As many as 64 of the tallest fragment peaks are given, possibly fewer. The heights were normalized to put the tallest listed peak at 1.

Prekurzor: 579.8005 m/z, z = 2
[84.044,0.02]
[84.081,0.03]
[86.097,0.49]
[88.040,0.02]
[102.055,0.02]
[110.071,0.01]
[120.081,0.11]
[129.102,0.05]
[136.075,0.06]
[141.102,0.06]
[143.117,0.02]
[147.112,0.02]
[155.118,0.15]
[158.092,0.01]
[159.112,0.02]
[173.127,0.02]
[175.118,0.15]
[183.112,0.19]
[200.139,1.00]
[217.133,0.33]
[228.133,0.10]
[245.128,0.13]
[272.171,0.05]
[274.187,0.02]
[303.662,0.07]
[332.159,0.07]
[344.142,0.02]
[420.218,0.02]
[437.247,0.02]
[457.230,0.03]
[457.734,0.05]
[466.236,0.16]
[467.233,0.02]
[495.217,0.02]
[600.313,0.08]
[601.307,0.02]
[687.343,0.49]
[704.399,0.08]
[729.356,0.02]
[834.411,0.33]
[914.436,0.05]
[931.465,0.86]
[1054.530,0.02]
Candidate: NLPFSYYVR
Reliability: high
Formula: C56H79N13O14 | Calculated monoisotopic mass: 1157.5869 Da | Precursor error: -0.4 ppm | Intensity explained: 82% | Cleavages seen: 7 of 8 | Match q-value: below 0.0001 | Observed mass: 1157.586 Da | Order not shown by the fragments: N1-L2
Marked peaks: y1 175.12; y2 274.19; y3 437.25; y4 600.31; y5 687.34; y6 834.41; y7 931.47; y7²⁺ 466.24; b2 228.13; y1-NH3 158.09; y3-NH3 420.22; y7-NH3 914.44; y7-H2O²⁺ 457.23; a2 200.14; PF-CO internal 217.13; PF internal 245.13; PFS internal 332.16; imm L/I 86.10; imm F 120.08; imm Y 136.08

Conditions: The biological material was derived from Burkholderia sp. H5.7(2011). Recorded for this sample: strain: SRS-46; genome: SAMN08567954; material: cells; treatment: untreated (no uranium); dose: 0 µM uranium; time: 1 day; medium: 4 M medium with 0.04% yeast extract. Proteolytic enzyme: trypsin. Instrument: Q Exactive.